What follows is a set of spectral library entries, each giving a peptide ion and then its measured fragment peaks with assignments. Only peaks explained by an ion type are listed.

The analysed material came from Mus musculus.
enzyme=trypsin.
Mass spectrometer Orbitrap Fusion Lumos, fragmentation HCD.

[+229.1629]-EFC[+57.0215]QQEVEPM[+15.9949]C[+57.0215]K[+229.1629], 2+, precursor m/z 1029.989
- 230.1698 ... 678 tag ion
- 331.2175 ... 184 a1
- 359.2126 ... 403 b1
- 376.2754 ... 258 y1
- 478.2859 ... 81 a2
- 506.2810 ... 234 b2
- 536.3059 ... 279 y2
- 619.3427 ... 66 y3-CH4SO
- 638.3168 ... 134 a3
- 666.3113 ... 255 b3
- 683.3360 ... 75 y3
- 716.3956 ... 1000 y4-CH4SO
- 766.3732 ... 154 a4
- 780.3932 ... 129 y4
- 794.3691 ... 237 b4
- 845.4383 ... 189 y5-CH4SO
- 894.4335 ... 100 a5
- 922.4282 ... 276 b5
- 944.5065 ... 120 y6-CH4SO
- 997.9885 ... 52 prec-CH4SO 2+
- 1023.4752 ... 180 a6
- 1034.4536 ... 66 b6-NH3
- 1051.4702 ... 577 b6
- 1073.5490 ... 118 y7-CH4SO
- 1074.5510 ... 131 y7-CH4SO iso1
- 1122.5438 ... 84 a7
- 1150.5397 ... 332 b7
- 1151.5409 ... 393 b7 iso1
- 1201.6006 ... 59 y8-CH4SO
- 1251.5889 ... 66 a8
- 1252.5924 ... 102 a8 iso1
- 1279.5813 ... 423 b8
- 1280.5839 ... 625 b8 iso1
Conf.: firm, 99%

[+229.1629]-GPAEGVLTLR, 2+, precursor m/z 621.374
- 158.0925 ... 98 y1-NH3
- 175.1189 ... 548 y1
- 187.1440 ... 128 internal LT-CO
- 197.1284 ... 44 internal LT-H2O
- 215.1391 ... 109 internal LT
- 230.1702 ... 603 tag ion
- 259.1969 ... 125 a1
- 271.1767 ... 138 y2-NH3
- 287.1919 ... 322 b1
- 288.2032 ... 82 y2
- 298.1399 ... 57 internal PAE
- 355.1617 ... 63 internal PAEG
- 372.2246 ... 88 y3-NH3
- 389.2510 ... 53 y3
- 427.2869 ... 68 a3
- 454.2304 ... 63 internal PAEGV
- 455.2819 ... 141 b3
- 502.3346 ... 60 y4
- 556.3298 ... 98 a4
- 584.3245 ... 261 b4
- 612.3700 ... 120 prec-H2O 2+
- 641.3459 ... 813 b5
- 658.4250 ... 518 y6
- 712.4194 ... 389 a6
- 740.4145 ... 1000 b6
- 787.4673 ... 119 y7
- 825.5043 ... 72 a7
- 853.4980 ... 499 b7
- 858.5046 ... 123 y8
- 926.5488 ... 65 a8
- 936.5353 ... 253 b8-H2O
- 954.5455 ... 359 b8
- 955.5569 ... 507 y9
Conf.: firm, 99%

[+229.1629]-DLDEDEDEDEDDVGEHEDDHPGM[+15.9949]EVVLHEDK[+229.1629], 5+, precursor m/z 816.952
- 217.0819 ... 172 internal DE-CO
- 227.0662 ... 231 internal DE-H2O
- 230.1702 ... 209 tag ion
- 245.0767 ... 465 internal DE
- 267.1091 ... 89 internal EH
- 342.0934 ... 143 internal DED-H2O
- 345.1973 ... 190 b1
- 360.1040 ... 226 internal DED
- 376.2760 ... 503 y1
- 379.2059 ... 407 y4 2+
- 431.1599 ... 66 internal PGM[+15.9949]E
- 435.7480 ... 81 y5 2+
- 458.2815 ... 233 b2
- 475.1313 ... 69 internal DEDD
- 491.3031 ... 431 y2
- 497.1628 ... 122 internal HEDD
- 500.2646 ... 63 y11 3+
- 500.5986 ... 82 y11 3+ iso1
- 530.2278 ... 71 internal PGM[+15.9949]EV
- 573.3085 ... 896 b3
- 602.3353 ... 73 y3-H2O
- 620.3456 ... 1000 y3
- 629.2963 ... 68 internal PGM[+15.9949]EVV
- 674.3561 ... 105 a4
- 702.3512 ... 721 b4
- 717.8932 ... 289 y11-CH4SO 2+
- 749.8925 ... 187 y11 2+
- 750.3941 ... 244 y11 2+ iso1
- 757.4042 ... 833 y4
- 773.3566 ... 65 y18 3+
- 773.6909 ... 115 y18 3+ iso1
- 799.3677 ... 107 b5-H2O
- 870.4881 ... 439 y5
- 918.4243 ... 93 a6
- 946.4196 ... 525 b6
- 969.5566 ... 227 y6
- 1043.4359 ... 108 b7-H2O
- 1061.4465 ... 801 b7
- 1068.6240 ... 84 y7
- 1190.4900 ... 187 b8
- 1287.5050 ... 74 b9-H2O
- 1305.5153 ... 231 b9
- 1664.6108 ... 108 b12
Conf.: firm, 98%

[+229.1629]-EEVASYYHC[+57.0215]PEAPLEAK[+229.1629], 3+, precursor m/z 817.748
- 133.0430 ... 33 imm(C(cam))
- 136.0756 ... 404 imm(Y)
- 183.1491 ... 40 internal PL-CO
- 199.1077 ... 41 internal PE-CO
- 211.1441 ... 37 internal PL
- 227.1026 ... 96 internal PE
- 230.1702 ... 213 tag ion
- 258.0909 ... 40 internal C[+57.0215]P
- 270.1022 ... 35 internal HC[+57.0215]-CO
- 273.1348 ... 44 internal YH-CO
- 298.0970 ... 113 internal HC[+57.0215]
- 298.1399 ... 114 internal PEA
- 301.1297 ... 57 internal YH
- 340.1870 ... 35 internal PLE
- 359.2131 ... 71 b1
- 376.2761 ... 230 y1
- 387.1335 ... 133 internal C[+57.0215]PE
- 411.2240 ... 49 internal EAPL
- 447.3132 ... 370 y2
- 458.1708 ... 41 internal C[+57.0215]PEA
- 460.2608 ... 37 a2
- 488.2559 ... 189 b2
- 558.3445 ... 42 y3-H2O
- 559.3293 ... 43 a3
- 576.3559 ... 251 y3
- 587.3243 ... 224 b3
- 604.7935 ... 148 b8 2+
- 658.3613 ... 310 b4
- 684.8086 ... 92 b9 2+
- 685.3101 ... 133 b9 2+ iso1
- 689.4399 ... 128 y4
- 717.3983 ... 53 a5
- 727.3827 ... 303 b5-H2O
- 745.3935 ... 643 b5
- 768.4824 ... 33 y5-H2O
- 786.4925 ... 997 y5
- 797.8567 ... 43 b11 2+
- 857.5294 ... 275 y6
- 880.4613 ... 212 a6
- 890.4459 ... 408 b6-H2O
- 908.4564 ... 857 b6
- 968.5609 ... 39 y7-H2O
- 986.5723 ... 84 y7
- 1043.5245 ... 197 a7
- 1071.5194 ... 1000 b7
- 1083.6244 ... 612 y8
- 1180.5834 ... 41 a8
- 1181.5867 ... 43 a8 iso1
- 1208.5795 ... 76 b8
- 1209.5819 ... 79 b8 iso1
- 1243.6553 ... 78 y9
- 1244.6587 ... 83 y9 iso1
Conf.: firm, 99%